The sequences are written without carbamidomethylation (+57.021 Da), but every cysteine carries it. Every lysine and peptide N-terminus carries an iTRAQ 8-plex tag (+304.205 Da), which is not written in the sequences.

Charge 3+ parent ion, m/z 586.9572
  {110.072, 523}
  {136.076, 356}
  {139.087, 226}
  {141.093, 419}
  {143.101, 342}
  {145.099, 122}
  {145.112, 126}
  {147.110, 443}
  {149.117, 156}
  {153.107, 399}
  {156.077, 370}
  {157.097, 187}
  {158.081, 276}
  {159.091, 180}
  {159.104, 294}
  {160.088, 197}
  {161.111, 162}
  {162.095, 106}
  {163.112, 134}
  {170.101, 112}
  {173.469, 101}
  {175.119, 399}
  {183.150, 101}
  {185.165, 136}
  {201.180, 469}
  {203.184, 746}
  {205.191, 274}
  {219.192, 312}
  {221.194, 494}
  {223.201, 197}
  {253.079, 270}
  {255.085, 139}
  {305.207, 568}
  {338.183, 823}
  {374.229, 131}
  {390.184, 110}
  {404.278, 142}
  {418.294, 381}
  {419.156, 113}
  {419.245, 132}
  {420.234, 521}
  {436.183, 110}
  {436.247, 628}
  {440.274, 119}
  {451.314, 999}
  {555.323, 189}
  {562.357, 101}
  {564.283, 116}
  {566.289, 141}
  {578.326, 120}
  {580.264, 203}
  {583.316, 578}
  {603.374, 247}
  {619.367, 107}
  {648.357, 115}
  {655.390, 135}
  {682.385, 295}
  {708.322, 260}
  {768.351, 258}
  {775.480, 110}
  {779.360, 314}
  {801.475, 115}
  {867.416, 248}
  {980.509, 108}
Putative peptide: N[Deamidated]CQALVSDIDYR - 0.99
Elemental formula: C67[13C]7H119N20[15N]O26S; Matched intensity: 22%; Measured neutral mass: 1757.850 Da
Annotation:
338.183	y2
420.234	b1
175.119	y1
136.076	imm Y
779.360	b4
708.322	b3
768.351	y6
867.416	y7
580.264	b2
566.289	y4
436.183	y3-NH3
980.509	y8

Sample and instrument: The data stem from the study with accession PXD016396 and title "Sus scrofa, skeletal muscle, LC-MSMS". organism=Sus scrofa domesticus. Conditions of this sample: run type: fraction series; strain: Duroc x Landrace x Large White crossbred; material: longissimus dorsi skeletal muscle; multiplexed diets: control (1.31% lysine), lysine deficiency (0.83% lysine), lysine rescue, pooled reference; fraction: 8. Protein cleavage by trypsin. Run on Orbitrap Fusion, fragmented with HCD.